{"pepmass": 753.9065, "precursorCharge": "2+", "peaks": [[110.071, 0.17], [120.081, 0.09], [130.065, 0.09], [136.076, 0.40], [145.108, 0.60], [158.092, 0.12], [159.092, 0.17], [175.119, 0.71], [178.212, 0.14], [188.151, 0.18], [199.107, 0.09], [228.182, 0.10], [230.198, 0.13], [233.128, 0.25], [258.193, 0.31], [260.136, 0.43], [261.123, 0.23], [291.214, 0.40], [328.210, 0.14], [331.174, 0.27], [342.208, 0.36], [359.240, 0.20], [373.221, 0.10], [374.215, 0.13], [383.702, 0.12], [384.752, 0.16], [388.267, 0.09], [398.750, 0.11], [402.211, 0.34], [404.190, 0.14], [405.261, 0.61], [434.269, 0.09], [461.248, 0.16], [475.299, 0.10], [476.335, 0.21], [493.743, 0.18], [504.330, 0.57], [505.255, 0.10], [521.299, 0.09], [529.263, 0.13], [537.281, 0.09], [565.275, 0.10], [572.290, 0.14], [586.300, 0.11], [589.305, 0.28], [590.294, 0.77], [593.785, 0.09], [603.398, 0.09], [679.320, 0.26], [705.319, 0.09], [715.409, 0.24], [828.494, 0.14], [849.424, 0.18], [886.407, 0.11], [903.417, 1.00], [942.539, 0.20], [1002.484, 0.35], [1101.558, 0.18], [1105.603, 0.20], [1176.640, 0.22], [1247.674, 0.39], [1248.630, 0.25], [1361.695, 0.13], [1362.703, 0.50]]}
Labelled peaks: y1 +R = 175.119 | y3 +AI = 359.240 | y7 = 715.409 | y8 +L = 828.494 | y9 +N = 942.539 | y10 +Y = 1105.603 | y11 +A = 1176.640 | y12 +A = 1247.674 | b1 +[iTRAQ4plex]-N[Deamidated] = 260.136 | b2 +A = 331.174 | b3 +A = 402.211 | b4 +Y = 565.275 | b5 +N = 679.320 | b7 +LG = 849.424 | y1-NH3 = 158.092 | a3 = 374.215 | a4 = 537.281 | Imm-Y = 136.076 | cleaved tag = 145.108
Peptide call: [iTRAQ4plex]-N[Deamidated]AAYNLGVAEAIR
Assignment confidence: 0.99
Calculated monoisotopic mass: 1505.7960 Da
Matched intensity: 34%
Cleavages seen: 9 of 12
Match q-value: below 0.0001
Residues the ladder does not order: V8-E10, A11-I12

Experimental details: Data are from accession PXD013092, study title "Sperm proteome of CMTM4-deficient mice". Taxon: Mus musculus. Proteins were subjected to digestion with trypsin. Which instrument? Q Exactive.